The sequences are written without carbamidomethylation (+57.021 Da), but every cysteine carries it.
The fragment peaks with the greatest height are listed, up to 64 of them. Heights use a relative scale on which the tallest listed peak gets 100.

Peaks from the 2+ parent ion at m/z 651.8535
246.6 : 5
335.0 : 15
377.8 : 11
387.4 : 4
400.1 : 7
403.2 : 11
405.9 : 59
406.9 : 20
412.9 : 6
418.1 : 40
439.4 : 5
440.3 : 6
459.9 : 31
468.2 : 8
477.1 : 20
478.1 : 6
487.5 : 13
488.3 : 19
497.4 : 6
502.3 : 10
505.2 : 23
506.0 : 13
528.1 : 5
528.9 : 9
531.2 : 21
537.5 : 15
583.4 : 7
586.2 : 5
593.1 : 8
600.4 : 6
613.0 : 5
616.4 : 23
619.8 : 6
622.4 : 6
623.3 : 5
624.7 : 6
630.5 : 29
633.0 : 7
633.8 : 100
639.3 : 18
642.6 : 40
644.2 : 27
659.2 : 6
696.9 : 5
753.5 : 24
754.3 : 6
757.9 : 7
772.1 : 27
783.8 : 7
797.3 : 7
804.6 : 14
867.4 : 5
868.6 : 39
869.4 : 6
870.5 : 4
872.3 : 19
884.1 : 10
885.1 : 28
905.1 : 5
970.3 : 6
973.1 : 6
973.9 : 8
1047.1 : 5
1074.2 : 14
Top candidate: DLTTDLLINER
Conf.: firm, 99%
Mods: none
Mass error: +7.5 ppm
From protein: Large ribosomal subunit protein bL17 (rplQ, A0A2T5IP66)
Organism: Trichococcus patagoniensis
Order taken from the database: D1-L2, D5-L6, N9-R11
Fragment annotation: 418.1 (y3 +NER); 531.2 (y4 +I); 644.2 (y5 +L); 872.3 (y7 +DL); 487.5 (y8 2+ +T); 1074.2 (y9 +T); 659.2 (b6); 772.1 (b7 +L); 885.1 (b8 +I); 400.1 (y3-H2O); 412.9 (b4-H2O); 528.1 (b5-H2O); 754.3 (b7-H2O); 867.4 (b8-H2O); 403.2 (a4); 642.6 (p-H2O 2+)

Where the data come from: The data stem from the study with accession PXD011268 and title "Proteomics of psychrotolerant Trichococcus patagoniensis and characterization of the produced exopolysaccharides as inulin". The sample was obtained from Trichococcus patagoniensis. Experimental condition: strain: DSM 18806T; material: cells; treatment: growth at 30 °C; extract: French press lysate, in-gel tryptic digest; fraction: gel slice c. Proteins were proteolysed with trypsin. MS instrument: LTQ Orbitrap | fragmentation: CID. Fragment masses are of low resolution, good to about 0.5 m/z.